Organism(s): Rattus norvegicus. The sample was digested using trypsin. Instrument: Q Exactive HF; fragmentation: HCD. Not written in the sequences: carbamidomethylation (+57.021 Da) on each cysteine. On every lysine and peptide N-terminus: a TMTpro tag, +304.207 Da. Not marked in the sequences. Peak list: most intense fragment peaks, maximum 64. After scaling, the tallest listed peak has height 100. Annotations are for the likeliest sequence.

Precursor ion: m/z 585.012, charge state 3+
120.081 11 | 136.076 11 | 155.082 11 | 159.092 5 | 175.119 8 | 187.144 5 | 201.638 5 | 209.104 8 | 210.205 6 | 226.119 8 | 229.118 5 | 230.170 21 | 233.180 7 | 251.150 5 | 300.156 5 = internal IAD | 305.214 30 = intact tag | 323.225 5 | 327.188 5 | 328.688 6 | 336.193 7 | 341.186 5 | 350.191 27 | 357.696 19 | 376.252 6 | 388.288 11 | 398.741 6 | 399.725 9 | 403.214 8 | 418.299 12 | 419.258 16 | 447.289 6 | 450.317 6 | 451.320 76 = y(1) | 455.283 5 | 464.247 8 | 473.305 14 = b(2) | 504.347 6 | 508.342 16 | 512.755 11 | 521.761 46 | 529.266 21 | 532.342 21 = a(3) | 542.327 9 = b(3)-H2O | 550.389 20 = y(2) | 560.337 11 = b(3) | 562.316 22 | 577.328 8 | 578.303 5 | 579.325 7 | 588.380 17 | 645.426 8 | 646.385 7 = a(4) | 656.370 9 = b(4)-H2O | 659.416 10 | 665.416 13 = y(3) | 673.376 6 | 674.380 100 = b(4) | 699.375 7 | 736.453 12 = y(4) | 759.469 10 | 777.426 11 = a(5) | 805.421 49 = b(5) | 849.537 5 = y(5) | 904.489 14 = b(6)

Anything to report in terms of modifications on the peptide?
No modification to report.

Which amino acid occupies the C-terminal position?
Lysine, i.e. K.

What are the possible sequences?
  PASNMVIADVK, 99%

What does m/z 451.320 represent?
What appears at m/z 451.320 is y(1), namely the last residue (K), charge 1+.

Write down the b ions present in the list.
b2, b3, b4, b5 and b6.

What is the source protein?
Alpha-1-inhibitor 3 (A1i3, P14046), residues 1377 to 1387; it is shared, with other genes numbering 5.

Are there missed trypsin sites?
None present.